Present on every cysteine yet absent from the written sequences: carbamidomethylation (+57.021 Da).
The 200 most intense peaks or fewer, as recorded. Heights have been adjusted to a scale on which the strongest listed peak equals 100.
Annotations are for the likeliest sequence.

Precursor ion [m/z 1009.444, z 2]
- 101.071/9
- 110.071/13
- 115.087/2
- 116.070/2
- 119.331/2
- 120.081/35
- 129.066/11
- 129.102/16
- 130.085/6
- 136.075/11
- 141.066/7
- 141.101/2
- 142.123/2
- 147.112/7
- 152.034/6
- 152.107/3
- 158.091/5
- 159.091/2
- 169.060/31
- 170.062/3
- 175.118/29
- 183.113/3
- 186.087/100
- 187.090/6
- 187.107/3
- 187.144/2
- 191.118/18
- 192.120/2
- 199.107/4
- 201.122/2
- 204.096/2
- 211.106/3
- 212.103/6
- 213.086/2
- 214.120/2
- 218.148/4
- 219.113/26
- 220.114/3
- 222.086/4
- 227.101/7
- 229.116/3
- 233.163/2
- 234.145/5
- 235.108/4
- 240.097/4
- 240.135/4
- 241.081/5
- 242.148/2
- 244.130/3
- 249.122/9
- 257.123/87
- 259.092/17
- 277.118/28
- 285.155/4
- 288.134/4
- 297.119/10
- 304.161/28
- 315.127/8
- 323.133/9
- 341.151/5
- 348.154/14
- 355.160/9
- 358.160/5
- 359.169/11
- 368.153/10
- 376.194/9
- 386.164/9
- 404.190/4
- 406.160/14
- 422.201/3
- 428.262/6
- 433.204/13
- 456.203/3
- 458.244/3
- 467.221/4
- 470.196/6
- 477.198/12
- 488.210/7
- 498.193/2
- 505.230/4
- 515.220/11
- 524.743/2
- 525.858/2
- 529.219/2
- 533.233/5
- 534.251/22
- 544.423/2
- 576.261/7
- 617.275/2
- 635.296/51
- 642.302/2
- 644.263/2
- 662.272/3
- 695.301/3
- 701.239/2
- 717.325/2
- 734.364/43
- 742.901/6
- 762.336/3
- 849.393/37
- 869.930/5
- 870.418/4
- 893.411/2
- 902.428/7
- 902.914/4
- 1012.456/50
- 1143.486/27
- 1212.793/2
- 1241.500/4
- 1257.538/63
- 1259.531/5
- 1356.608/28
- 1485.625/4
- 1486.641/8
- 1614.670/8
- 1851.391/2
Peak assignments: 101.07 = Q immonium | 120.08 = F immonium | 136.08 = Y immonium | 158.09 = a2+ | 169.06 = b2-NH3+ | 170.06 = b2-NH3+ iso1 | 175.12 = y1+ | 183.11 = internal VT-H2O | 186.09 = b2+ | 187.09 = b2+ iso1 | 191.12 = internal AF-CO | 192.12 = internal AF-CO iso1 | 201.12 = internal VT | 211.11 = internal EV-H2O | 214.12 = internal VN | 219.11 = internal AF | 220.11 = internal AF iso1 | 229.12 = internal EV | 240.10 = b3-NH3+ | 241.08 = internal EE-H2O | 249.12 = internal FE-CO | 257.12 = b3+ | 259.09 = internal EE | 277.12 = internal FE | 304.16 = y2+ | 348.15 = internal AFE | 358.16 = internal EEV | 376.19 = a4+ | 404.19 = b4+ | 406.16 = internal FEE | 433.20 = y3+ | 477.20 = internal AFEE | 505.23 = internal FEEV | 515.22 = b5-H2O+ | 533.23 = b5+ | 534.25 = y4+ | 635.30 = y5+ | 644.26 = b6-H2O+ | 662.27 = b6+ | 734.36 = y6+ | 849.39 = y7+ | 1012.46 = y8+ | 1143.49 = y9+ | 1257.54 = y10+ | 1356.61 = y11+
Potential peptides:
- GQAFEEVNMYDVTTEER, 0.99
Mods: none | Monoisotopic mass: 2016.8735 Da | Matched intensity: 73% | Bond coverage: 15 of 16 | Measured neutral mass: 2016.873 Da

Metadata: The enzyme used for digestion was trypsin. Analysis was carried out on Q Exactive. Processing: isotope clusters collapsed and converted to charge 1; other peaks left as measured.